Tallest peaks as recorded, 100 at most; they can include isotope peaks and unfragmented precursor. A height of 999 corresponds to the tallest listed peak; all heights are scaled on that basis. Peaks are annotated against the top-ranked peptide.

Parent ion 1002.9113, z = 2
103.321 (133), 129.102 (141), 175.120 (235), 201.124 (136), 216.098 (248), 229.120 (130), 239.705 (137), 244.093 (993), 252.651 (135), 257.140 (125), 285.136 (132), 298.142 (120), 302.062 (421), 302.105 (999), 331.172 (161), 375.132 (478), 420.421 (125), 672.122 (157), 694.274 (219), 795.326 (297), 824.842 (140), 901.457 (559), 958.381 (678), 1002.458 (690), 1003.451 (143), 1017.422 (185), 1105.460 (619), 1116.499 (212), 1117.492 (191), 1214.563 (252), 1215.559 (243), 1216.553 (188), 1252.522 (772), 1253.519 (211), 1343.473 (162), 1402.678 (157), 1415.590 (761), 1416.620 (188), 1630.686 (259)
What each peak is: y6+ = 694.27; y7+ = 795.33; y8+ = 958.38; y9+ = 1105.46; y10+ = 1252.52; y11+ = 1415.59; y13+ = 1630.69; b2+ = 244.09; b3+ = 375.13; y1-H2O+ = 129.10; a2+ = 216.10; y10+ M+1 = 1253.52
Top candidate: NEMSQYFFYTC[Carbamidomethyl]QSDGK (almost certain)
Molecular formula: C87H121N21O30S2
Calculated mass: 2003.8030 Da
Cleavages seen: 8 of 15
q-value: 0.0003
Species: Arabidopsis thaliana
Stretches of unproven order: N1-E2, S4-Q5, C11-K16

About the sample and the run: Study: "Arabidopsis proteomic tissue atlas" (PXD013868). Species of origin: Arabidopsis thaliana. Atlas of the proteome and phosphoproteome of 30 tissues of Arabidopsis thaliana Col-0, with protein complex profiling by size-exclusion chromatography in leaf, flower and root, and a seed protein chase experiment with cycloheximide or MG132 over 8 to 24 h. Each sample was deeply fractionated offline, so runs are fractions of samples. The sample: strain: Columbia-0; genotype: wild type. The proteins had been digested by trypsin. Acquired on Q Exactive HF with HCD.